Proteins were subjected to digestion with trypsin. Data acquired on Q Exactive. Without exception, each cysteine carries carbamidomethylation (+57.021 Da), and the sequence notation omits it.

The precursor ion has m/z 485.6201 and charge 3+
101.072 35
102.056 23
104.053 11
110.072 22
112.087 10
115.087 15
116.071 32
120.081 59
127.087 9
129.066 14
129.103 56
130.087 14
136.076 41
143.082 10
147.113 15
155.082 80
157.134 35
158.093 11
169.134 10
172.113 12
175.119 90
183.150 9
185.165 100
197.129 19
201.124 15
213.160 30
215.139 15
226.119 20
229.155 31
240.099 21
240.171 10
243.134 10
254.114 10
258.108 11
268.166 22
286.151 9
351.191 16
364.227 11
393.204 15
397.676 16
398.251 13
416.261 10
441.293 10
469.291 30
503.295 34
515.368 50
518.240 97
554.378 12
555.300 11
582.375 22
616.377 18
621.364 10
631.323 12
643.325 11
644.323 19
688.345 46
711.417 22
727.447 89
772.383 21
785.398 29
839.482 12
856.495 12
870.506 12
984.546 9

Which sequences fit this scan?
RQLALEQLSIQR - high

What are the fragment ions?
  101.07 imm(Q)
  102.06 imm(E)
  112.09 imm(R-NH3)
  158.09 y(1)-NH3
  175.12 y(1)
  286.15 y(2)-NH3
  398.25 b(3)
  416.26 y(3)
  441.29 a(4)
  469.29 b(4)
  503.30 y(4)
  554.38 a(5)
  582.38 b(5)
  616.38 y(5)
  711.42 b(6)
  839.48 b(7)